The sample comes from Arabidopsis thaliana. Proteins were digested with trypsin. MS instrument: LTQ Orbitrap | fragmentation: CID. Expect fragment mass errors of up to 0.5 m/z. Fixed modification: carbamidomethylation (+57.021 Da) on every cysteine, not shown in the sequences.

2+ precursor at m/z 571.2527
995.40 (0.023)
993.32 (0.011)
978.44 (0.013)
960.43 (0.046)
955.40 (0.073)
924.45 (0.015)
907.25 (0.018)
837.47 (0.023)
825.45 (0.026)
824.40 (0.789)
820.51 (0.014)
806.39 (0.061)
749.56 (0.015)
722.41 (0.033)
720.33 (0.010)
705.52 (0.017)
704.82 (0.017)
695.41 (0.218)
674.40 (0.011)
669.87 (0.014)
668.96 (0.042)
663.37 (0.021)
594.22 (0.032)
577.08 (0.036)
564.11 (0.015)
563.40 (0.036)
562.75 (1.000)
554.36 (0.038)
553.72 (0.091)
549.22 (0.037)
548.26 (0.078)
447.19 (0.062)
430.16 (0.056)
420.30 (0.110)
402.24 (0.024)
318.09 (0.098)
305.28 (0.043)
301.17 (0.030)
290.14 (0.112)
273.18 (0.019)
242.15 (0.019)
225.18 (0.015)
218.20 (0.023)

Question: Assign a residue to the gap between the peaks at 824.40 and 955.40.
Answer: The match is methionine (M): gap 131.00, residue mass 131.04.

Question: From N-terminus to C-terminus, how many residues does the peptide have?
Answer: 9 residues long.

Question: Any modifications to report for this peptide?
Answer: None to report.

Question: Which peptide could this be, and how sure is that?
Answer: WMEFQDSAK - high, 99%

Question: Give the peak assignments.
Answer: 218.20 y2 | 290.14 a2 | 305.28 y3 | 318.09 b2 | 402.24 y4-H2O | 420.30 y4 | 430.16 b3-NH3 | 447.19 b3 | 548.26 y5 | 549.22 y5+i | 594.22 b4 | 695.41 y6 | 722.41 b5 | 806.39 y7-H2O | 824.40 y7 | 825.45 y7+i | 837.47 b6 | 955.40 y8 | 995.40 b8

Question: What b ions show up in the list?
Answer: b2, b3, b4, b5, b6 and b8.

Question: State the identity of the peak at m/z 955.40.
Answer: The peak at m/z 955.40 comes from y8, that is, the last 8 residues (MEFQDSAK), charge 1+.

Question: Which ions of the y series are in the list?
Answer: y2, y3, y4, y5, y6, y7 and y8.

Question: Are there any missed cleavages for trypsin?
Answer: No site was missed.